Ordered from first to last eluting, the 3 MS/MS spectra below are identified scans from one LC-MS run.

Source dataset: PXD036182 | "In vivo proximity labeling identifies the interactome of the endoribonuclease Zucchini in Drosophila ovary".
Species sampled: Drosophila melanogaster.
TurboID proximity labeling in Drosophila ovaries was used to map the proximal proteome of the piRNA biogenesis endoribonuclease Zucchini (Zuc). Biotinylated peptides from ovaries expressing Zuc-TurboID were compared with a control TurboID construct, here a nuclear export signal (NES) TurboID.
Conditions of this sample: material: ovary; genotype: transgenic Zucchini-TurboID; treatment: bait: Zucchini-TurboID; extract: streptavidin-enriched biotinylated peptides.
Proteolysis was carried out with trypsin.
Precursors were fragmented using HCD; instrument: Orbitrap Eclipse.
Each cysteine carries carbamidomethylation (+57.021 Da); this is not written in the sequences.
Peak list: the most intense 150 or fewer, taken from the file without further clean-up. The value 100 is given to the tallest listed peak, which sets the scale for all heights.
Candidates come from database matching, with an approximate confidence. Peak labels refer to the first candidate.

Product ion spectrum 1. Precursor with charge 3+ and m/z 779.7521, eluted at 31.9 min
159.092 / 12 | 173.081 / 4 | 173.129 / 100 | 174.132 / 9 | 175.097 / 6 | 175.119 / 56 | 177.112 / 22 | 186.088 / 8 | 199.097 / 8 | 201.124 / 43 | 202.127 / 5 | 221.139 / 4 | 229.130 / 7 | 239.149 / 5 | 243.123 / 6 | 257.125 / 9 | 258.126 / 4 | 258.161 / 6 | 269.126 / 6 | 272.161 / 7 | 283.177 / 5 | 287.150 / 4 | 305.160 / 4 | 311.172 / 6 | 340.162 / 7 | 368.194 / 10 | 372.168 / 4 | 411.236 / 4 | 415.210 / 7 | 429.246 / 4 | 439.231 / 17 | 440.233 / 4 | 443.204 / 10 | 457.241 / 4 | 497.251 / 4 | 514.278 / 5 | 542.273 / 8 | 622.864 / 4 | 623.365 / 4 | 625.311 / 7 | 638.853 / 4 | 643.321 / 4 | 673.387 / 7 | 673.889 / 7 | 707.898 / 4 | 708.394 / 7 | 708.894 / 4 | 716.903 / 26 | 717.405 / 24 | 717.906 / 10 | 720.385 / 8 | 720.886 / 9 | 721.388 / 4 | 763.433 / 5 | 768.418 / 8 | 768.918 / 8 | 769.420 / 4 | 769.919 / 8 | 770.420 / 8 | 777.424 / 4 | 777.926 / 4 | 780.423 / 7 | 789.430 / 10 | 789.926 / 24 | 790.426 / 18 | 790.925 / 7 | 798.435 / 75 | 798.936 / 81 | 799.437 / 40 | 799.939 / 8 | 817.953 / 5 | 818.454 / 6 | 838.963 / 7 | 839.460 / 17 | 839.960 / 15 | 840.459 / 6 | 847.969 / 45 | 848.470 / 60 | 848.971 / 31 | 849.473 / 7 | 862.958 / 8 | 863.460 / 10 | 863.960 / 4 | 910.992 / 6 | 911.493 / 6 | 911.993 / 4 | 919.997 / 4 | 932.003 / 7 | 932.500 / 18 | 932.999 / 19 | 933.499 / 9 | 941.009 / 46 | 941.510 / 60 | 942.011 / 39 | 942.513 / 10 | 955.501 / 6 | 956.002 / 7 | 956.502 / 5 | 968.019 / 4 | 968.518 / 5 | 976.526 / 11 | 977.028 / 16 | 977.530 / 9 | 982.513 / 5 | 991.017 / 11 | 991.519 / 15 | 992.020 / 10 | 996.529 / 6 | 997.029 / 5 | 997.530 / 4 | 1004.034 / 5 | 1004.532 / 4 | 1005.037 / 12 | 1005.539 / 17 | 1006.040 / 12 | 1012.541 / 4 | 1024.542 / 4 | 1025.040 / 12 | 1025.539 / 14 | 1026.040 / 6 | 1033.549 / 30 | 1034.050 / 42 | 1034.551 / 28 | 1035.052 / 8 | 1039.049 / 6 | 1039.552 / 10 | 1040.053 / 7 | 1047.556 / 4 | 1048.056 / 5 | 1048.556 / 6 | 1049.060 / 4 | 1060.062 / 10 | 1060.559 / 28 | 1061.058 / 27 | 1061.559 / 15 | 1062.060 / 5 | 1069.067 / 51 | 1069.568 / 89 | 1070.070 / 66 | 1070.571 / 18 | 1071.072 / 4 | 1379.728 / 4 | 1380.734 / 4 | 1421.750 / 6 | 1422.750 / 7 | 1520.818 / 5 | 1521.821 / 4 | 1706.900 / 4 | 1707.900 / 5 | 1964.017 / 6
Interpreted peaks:
y1	175.119
y12++	622.864
y13++	673.387
y14++	716.903
y15++	798.435
y16++	847.969
y17++	941.009
y18++	976.526
y19++	1005.037
y20++	1033.549
y21++	1069.067
b2	201.124
b3	272.161
b6	457.241
b7	643.321
y14-H2O++	707.898
y14-NH3++	708.394
y15-H2O++	789.430
y15-NH3++	789.926
y16-H2O++	838.963
y16-NH3++	839.460
y17-H2O++	932.003
y17-NH3++	932.500
y18-NH3++	968.019
y19-NH3++	996.529
y20-H2O++	1024.542
y20-NH3++	1025.040
y21-H2O++	1060.062
y21-NH3++	1060.559
b4-H2O	311.172
b5-H2O	368.194
b6-H2O	439.231
b7-H2O	625.311
a2	173.129
a6	429.246
int. AGG	186.088
int. AGGA	257.125
int. AW	258.126
int. GGAW	372.168
imm. W	159.092
a2 isotope	174.132
b2 isotope	202.127
b6-H2O isotope	440.233
y12++ isotope	623.365
y13++ isotope	673.889
y14-NH3++ isotope	708.894
y14++ isotope	717.405
y14++ 2nd isotope	717.906
y15-NH3++ isotope	790.426
y15-NH3++ 2nd isotope	790.925
y15++ isotope	798.936
y15++ 2nd isotope	799.437
y15++ 3rd isotope	799.939
y16-NH3++ isotope	839.960
y16-NH3++ 2nd isotope	840.459
y16++ isotope	848.470
y16++ 2nd isotope	848.971
y16++ 3rd isotope	849.473
y17-NH3++ isotope	932.999
y17-NH3++ 2nd isotope	933.499
y17++ isotope	941.510
y17++ 2nd isotope	942.011
y17++ 3rd isotope	942.513
y18-NH3++ isotope	968.518
y18++ isotope	977.028
y18++ 2nd isotope	977.530
y19-NH3++ isotope	997.029
y19-NH3++ 2nd isotope	997.530
y19++ isotope	1005.539
y19++ 2nd isotope	1006.040
y20-NH3++ isotope	1025.539
y20-NH3++ 2nd isotope	1026.040
y20++ isotope	1034.050
y20++ 2nd isotope	1034.551
y20++ 3rd isotope	1035.052
y21-NH3++ isotope	1061.058
y21-NH3++ 2nd isotope	1061.559
y21-NH3++ 3rd isotope	1062.060
y21++ isotope	1069.568
y21++ 2nd isotope	1070.070
y21++ 3rd isotope	1070.571
Likeliest peptide: TVAGGAWVYSTTAAASVRSAVRR (99%)
Chemical formula: C101H165N33O31; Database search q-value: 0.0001; Protein: Large ribosomal subunit protein eL43 (RpL37A, Q9VMU4); Stretches of unproven order: T1-V2, T12-R22

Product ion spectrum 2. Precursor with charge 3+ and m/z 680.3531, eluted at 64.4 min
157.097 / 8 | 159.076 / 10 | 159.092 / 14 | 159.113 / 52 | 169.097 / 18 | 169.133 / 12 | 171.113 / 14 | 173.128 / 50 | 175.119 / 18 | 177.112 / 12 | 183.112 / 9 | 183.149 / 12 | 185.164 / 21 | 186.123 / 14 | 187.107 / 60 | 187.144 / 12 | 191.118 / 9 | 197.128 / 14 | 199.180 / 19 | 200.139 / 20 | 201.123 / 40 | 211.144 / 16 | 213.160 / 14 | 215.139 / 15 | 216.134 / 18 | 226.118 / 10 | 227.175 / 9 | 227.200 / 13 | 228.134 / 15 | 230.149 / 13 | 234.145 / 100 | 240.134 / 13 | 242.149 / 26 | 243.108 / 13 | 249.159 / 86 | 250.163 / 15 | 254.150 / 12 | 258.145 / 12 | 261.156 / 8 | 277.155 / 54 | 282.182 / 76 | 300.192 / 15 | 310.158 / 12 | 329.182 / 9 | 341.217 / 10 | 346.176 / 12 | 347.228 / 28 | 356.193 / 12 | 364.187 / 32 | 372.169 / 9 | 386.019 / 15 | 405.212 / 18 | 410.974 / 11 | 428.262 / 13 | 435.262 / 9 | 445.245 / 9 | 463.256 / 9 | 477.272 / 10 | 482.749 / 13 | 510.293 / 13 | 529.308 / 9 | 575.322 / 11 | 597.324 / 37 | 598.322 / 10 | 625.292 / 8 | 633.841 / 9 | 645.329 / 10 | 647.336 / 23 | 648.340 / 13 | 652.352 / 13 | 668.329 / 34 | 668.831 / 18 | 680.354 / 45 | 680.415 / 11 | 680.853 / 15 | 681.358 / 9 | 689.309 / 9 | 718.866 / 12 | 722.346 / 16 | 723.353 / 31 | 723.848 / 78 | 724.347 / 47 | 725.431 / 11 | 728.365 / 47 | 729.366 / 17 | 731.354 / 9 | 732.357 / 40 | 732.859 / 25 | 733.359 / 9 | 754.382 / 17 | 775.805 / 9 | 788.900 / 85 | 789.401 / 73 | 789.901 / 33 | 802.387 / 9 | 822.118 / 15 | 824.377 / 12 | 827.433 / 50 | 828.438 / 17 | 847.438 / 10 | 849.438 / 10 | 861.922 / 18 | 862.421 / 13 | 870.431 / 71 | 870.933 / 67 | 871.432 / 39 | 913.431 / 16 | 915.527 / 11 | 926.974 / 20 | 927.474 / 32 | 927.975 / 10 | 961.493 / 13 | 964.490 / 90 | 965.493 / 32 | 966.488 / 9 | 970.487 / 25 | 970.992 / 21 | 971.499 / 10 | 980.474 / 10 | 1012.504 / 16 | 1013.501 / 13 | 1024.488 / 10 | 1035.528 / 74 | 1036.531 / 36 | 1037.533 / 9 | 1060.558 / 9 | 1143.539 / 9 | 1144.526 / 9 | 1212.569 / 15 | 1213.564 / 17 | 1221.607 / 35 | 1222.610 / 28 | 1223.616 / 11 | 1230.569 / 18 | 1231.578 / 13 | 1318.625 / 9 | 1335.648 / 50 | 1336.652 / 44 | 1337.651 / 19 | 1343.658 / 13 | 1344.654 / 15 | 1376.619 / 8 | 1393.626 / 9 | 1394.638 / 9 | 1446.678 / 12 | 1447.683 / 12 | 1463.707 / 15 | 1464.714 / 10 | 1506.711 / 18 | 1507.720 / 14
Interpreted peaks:
y2	234.145
y3	347.228
y4	510.293
y5	597.324
y6	728.365
y7	827.433
y8	964.490
y8++	482.749
y9	1035.528
y10	1221.607
y11	1335.648
y11++	668.329
y12	1463.707
y12++	732.357
y13++	788.900
y14++	870.431
y15++	926.974
y16++	970.487
b2	187.107
b3	300.192
b4	463.256
y2-H2O	216.134
y7-H2O++	405.212
y11-NH3	1318.625
y12-NH3	1446.678
y12-H2O++	723.353
y12-NH3++	723.848
y14-NH3++	861.922
b2-H2O	169.097
b3-H2O	282.182
b4-H2O	445.245
b11-H2O++	647.336
a2	159.113
a4	435.262
prec+++	680.354
int. SI-CO	173.128
int. SI-H2O	183.112
int. SI	201.123
int. LQ	242.149
int. QN	243.108
int. IY-CO	249.159
int. IY	277.155
int. SIY-H2O	346.176
int. LQN	356.193
int. SIY	364.187
int. NWA	372.169
int. SIYL	477.272
imm. W	159.092
int. IY-CO isotope	250.163
y5 isotope	598.322
y11++ isotope	668.831
y12-NH3++ isotope	724.347
y6 isotope	729.366
y12++ isotope	732.859
y12++ 2nd isotope	733.359
y13++ isotope	789.401
y13++ 2nd isotope	789.901
y7 isotope	828.438
y14-NH3++ isotope	862.421
y14++ isotope	870.933
y14++ 2nd isotope	871.432
y15++ isotope	927.474
y15++ 2nd isotope	927.975
y8 isotope	965.493
y16++ isotope	970.992
y16++ 2nd isotope	971.499
y9 isotope	1036.531
y9 2nd isotope	1037.533
y10 isotope	1222.610
y10 2nd isotope	1223.616
y11 isotope	1336.652
y11 2nd isotope	1337.651
y12-NH3 isotope	1447.683
y12 isotope	1464.714
Likeliest peptide: VSIYLQNWAHVMSYISK (99%)
Chemical formula: C95H143N23O25S; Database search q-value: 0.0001; Protein: COP9 signalosome complex subunit 1b (CSN1b, Q9VVU5); Stretches of unproven order: S16-K17

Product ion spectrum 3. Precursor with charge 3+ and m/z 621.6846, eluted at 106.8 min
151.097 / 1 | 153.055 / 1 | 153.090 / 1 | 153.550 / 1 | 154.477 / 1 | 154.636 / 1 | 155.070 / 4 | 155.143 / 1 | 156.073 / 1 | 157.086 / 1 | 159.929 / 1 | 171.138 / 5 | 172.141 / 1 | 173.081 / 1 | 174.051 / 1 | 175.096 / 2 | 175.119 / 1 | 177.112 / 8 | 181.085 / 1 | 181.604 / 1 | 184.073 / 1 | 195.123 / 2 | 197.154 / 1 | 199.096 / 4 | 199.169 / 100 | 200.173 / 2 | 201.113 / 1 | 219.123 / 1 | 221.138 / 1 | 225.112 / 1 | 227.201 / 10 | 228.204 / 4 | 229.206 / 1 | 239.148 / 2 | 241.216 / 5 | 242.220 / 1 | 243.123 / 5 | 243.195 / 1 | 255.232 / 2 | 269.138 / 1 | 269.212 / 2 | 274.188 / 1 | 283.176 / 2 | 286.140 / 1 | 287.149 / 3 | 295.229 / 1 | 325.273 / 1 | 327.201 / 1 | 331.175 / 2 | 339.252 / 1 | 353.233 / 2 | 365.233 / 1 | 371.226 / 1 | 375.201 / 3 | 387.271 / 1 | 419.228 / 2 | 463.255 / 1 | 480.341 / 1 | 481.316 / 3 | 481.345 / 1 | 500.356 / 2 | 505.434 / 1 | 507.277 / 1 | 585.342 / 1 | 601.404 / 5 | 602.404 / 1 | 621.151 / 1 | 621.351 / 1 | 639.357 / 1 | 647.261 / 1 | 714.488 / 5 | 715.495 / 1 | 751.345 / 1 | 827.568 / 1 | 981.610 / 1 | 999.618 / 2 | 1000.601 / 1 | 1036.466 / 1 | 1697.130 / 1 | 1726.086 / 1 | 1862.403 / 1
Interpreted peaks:
y1	175.119
y2	274.188
y3	387.271
y4	500.356
y5	601.404
y6	714.488
y7	827.568
y9	999.618
b7	751.345
y9-H2O	981.610
y5 isotope	602.404
y6 isotope	715.495
Likeliest peptide: VSFTGQMLGDILTLLVR (90%)
Chemical formula: C84H143N21O24S; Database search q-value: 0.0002; Protein: Small ribosomal subunit protein mS39 (Ptcd3, A1Z9A8); Stretches of unproven order: V1-M7, G9-D10